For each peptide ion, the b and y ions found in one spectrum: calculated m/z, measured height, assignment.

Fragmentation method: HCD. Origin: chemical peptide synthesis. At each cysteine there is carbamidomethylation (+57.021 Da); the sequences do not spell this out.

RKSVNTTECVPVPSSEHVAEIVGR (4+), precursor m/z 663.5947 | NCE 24
[
394.225,20 = b7++
427.558,20 = y12+++
458.746,60 = b8++
492.932,120 = y14+++
525.954,20 = y15+++
538.761,160 = b9++
573.336,10 = y5+
579.298,100 = y16+++
585.347,20 = b5+
588.296,410 = b10++
636.822,20 = b11++
640.833,749 = y12++
644.373,40 = y6+
686.356,30 = b12++
690.367,30 = y13++
738.894,999 = y14++
743.441,20 = y7+
774.390,10 = b21+++
787.442,20 = b7+
788.428,80 = y15++
868.443,50 = y16++
880.500,10 = y8+
916.485,20 = b8+
932.965,30 = y17++
1076.515,20 = b9+
1175.584,60 = b10+
1280.659,40 = y12+
]

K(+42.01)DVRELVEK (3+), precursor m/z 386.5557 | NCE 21
[
147.113,180 = y1+
271.158,60 = b4++
276.155,50 = y2+
286.140,190 = b2+
335.680,110 = b5++
375.224,150 = y3+
385.208,30 = b3+
387.229,460 = y6++
392.222,240 = b6++
436.764,899 = y7++
441.756,90 = b7++
488.308,30 = y4+
494.277,999 = y8++
506.277,70 = b8++
617.350,30 = y5+
670.352,70 = b5+
783.436,150 = b6+
882.504,90 = b7+
]

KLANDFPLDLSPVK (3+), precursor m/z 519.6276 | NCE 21
[
147.113,20 = y1+
271.650,20 = b5++
272.179,10 = y5++
329.692,20 = y6++
343.234,60 = y3+
345.184,100 = b6++
393.711,300 = b7++
427.266,10 = b4+
430.266,130 = y4+
434.761,999 = y8++
450.253,40 = b8++
507.766,60 = b9++
542.293,519 = b5+
543.350,90 = y5+
564.308,20 = b10++
607.824,20 = b11++
658.377,579 = y6+
689.362,859 = b6+
771.461,260 = y7+
868.514,470 = y8+
899.499,20 = b8+
1014.525,50 = b9+
]

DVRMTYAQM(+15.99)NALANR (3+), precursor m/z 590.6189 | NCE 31
[
175.119,230 = y1+
215.103,20 = b2+
289.162,130 = y2+
302.150,10 = b5++
360.199,629 = y3+
371.204,100 = b3+
383.681,40 = b6++
403.203,60 = y7++
419.200,160 = b7++
467.232,50 = y8++
473.283,999 = y4+
483.229,90 = b8++
502.244,60 = b4+
502.751,20 = y9++
544.320,440 = y5+
556.747,150 = b9++
603.292,320 = b5+
613.768,30 = b10++
649.287,160 = b11++
658.363,639 = y6+
766.355,490 = b6+
778.377,10 = y13++
805.398,230 = y7+
837.392,470 = b7+
933.457,40 = y8+
965.451,340 = b8+
1004.494,10 = y9+
1112.486,40 = b9+
1297.566,10 = b11+
]

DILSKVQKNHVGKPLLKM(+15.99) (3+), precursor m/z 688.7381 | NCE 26
[
166.053,999 = y1+
229.118,243 = b2+
294.148,108 = y2+
342.202,54 = b3+
407.232,54 = y3+
451.281,54 = y8++
519.810,27 = y9++
520.316,54 = y4+
576.832,54 = y10++
582.330,189 = b10++
617.369,108 = y5+
631.864,486 = b11++
640.879,54 = y11++
656.398,54 = b6+
704.908,81 = y12++
724.423,243 = b13++
754.443,162 = y13++
784.456,54 = b7+
802.486,351 = y7+
818.490,108 = y14++
862.006,378 = y15++
886.033,162 = b16++
901.554,81 = y8+
918.548,297 = y16++
950.081,216 = b17++
]